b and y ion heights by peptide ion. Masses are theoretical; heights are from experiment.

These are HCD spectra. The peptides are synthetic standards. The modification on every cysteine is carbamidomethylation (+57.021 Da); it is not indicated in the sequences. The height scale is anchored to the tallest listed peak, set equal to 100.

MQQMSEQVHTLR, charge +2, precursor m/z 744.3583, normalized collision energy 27
[175.1190, 26] = y1
[260.1064, 86] = b2
[288.2030, 13] = y2
[388.1649, 61] = b3
[389.2507, 37] = y3
[526.3096, 61] = y4
[614.8088, 43] = y10^2+
[625.3780, 20] = y5
[753.4366, 24] = y6
[882.4792, 38] = y7
[962.4070, 11] = b8
[969.5112, 81] = y8
[1099.4659, 14] = b9
[1100.5518, 91] = y9
[1228.6102, 100] = y10

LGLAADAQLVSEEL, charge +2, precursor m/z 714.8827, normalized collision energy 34
[132.1019, 97] = y1
[171.1128, 18] = b2
[261.1445, 58] = y2
[284.1969, 34] = b3
[355.2340, 26] = b4
[426.2711, 18] = b5
[477.2191, 21] = y4
[541.2980, 32] = b6
[612.3351, 29] = b7
[740.3937, 100] = b8
[853.4778, 76] = b9
[952.5462, 24] = b10

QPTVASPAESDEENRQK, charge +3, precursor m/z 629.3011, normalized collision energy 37
[147.1128, 7] = y1
[226.1186, 4] = b2
[273.1613, 3] = y4^2+
[275.1714, 3] = y2
[327.1663, 5] = b3
[337.6826, 1] = y5^2+
[402.2039, 8] = y6^2+
[431.2725, 9] = y3
[459.7174, 4] = y7^2+
[503.2334, 12] = y8^2+
[545.3154, 29] = y4
[567.7547, 15] = y9^2+
[584.3038, 3] = b6
[603.2733, 13] = y10^2+
[651.7997, 100] = y11^2+
[674.3580, 27] = y5
[695.3157, 27] = y12^2+
[730.8342, 16] = y13^2+
[780.3685, 1] = y14^2+
[803.4006, 37] = y6
[806.3659, 1] = b15^2+
[830.8923, 2] = y15^2+
[870.3952, 2] = b16^2+
[918.4276, 28] = y7
[1005.4596, 63] = y8
[1134.5022, 38] = y9
[1205.5393, 28] = y10
[1302.5920, 18] = y11
[1389.6240, 3] = y12
[1460.6611, 3] = y13